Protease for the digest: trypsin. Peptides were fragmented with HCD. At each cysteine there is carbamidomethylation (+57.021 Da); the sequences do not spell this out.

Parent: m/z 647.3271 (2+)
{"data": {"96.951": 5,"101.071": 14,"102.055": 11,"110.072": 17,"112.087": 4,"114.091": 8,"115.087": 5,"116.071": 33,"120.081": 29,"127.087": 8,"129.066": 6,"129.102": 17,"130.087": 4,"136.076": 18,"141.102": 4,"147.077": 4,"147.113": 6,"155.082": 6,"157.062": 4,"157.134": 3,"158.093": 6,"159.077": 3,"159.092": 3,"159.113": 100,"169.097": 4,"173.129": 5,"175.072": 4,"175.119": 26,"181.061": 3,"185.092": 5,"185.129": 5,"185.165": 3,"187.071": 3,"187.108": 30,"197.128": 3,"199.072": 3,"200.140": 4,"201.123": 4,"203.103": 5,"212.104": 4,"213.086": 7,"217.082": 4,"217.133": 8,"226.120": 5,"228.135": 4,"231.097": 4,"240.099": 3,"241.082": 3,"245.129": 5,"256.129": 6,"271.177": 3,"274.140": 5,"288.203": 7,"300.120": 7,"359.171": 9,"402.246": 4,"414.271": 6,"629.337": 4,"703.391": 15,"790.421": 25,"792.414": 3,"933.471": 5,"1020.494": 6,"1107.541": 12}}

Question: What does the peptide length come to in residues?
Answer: Its length is 12 residues.

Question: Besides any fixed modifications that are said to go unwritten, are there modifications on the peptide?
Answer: Yes, this peptide carries methylation on E5.

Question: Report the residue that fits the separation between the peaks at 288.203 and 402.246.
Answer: The residue matching the gap of 114.043 is asparagine (N), residue mass 114.043.

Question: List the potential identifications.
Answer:
* SVSSE(me)SGPFNLR: fairly high

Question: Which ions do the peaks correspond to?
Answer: a2 159.113, b2 187.108, immonium F 120.081, y1 175.119, y7 790.421, y6 703.391, y10 1107.541, internal-PFN 359.171, internal-GP-CO 127.087, internal-PF-CO 217.133, internal-SE(me)-H2O 213.086, y2 288.203, y1-NH3 158.093, b3-H2O 256.129, internal-GP 155.082, b3 274.140, y8 933.471, internal-SE(me)-CO 203.103, internal-PF 245.129, y5-NH3 629.337, internal-NL-CO 200.140, internal-NL 228.135, b2-H2O 169.097, y3 402.246, internal-SE(me) 231.097, internal-SS-H2O 157.062, internal-SS 175.072, immonium R-NH3 112.087, internal-SS-CO 147.077, y2-NH3 271.177

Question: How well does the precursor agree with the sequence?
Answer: A theoretical m/z of 647.3253 puts the error at +2.8 ppm.

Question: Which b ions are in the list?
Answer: b2 and b3.

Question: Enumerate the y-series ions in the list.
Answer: y1, y2, y3, y6, y7, y8 and y10.

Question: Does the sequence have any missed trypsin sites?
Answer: Missed sites: 0.